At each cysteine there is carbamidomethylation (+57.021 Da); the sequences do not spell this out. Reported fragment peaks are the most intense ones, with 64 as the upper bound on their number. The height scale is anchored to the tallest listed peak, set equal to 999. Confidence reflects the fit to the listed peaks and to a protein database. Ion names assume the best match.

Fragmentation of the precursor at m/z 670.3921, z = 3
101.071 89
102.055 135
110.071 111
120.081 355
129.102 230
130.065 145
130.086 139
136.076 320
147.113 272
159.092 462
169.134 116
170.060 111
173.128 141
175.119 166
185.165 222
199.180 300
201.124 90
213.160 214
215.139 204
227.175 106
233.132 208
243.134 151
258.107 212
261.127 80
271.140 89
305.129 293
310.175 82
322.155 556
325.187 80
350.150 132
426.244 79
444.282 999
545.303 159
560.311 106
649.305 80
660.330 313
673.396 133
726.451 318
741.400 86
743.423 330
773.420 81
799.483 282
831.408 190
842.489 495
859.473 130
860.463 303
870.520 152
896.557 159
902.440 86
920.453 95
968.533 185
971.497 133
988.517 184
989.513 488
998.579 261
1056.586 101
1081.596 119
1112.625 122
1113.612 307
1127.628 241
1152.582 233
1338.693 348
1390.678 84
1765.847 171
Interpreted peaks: imm(Y) at 136.076; y9 at 1113.612; y1 at 147.113; y1-H2O at 129.102; b9 at 896.557; y1-NH3 at 130.086; imm(E) at 102.055; b12++ at 673.396; imm(H) at 110.071; y2-NH3 at 201.124
Plausible peptides:
- IGAVLILESRRHYPVSAK, probability 60%
Measured neutral mass: 2008.154 Da

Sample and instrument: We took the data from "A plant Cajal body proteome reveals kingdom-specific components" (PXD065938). The sample under study is from Nicotiana benthamiana. Recorded for this sample: material: leaf nuclear fractions and isolated Cajal bodies; extract: fluorescence-activated sorted nuclei and particles, crosslink reversed; method: label-free, Orbitrap Exploris 480, top20 HCD; pooled peak list. The digesting enzyme was trypsin. Fragment peaks have been charge-reduced to 1+ wherever their charge could be determined.